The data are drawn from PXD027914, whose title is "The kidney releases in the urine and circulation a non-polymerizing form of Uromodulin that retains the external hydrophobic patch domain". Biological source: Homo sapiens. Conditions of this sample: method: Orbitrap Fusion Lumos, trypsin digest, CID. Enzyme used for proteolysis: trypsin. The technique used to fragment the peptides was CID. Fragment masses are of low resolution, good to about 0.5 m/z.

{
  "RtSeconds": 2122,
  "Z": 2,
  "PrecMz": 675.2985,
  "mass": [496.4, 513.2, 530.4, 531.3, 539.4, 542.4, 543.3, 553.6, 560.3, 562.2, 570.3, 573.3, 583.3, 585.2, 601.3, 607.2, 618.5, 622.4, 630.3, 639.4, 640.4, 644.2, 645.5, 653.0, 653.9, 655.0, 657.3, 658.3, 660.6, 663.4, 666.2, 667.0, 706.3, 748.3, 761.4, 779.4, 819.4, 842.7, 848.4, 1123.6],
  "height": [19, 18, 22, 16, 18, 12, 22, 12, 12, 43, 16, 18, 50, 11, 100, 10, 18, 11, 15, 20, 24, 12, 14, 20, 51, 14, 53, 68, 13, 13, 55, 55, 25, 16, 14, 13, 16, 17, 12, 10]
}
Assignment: (carb)-AEDTALYHC(cam)AR
Probability correct: 80%
Neutral mass: 1348.582 Da
Fragment matches:
  543.3 y4+
  706.3 y5+
  819.4 y6+
  496.4 y8++
  618.5 y10++
  644.2 b6+
  513.2 b5-H2O+
  666.2 parent-H2O++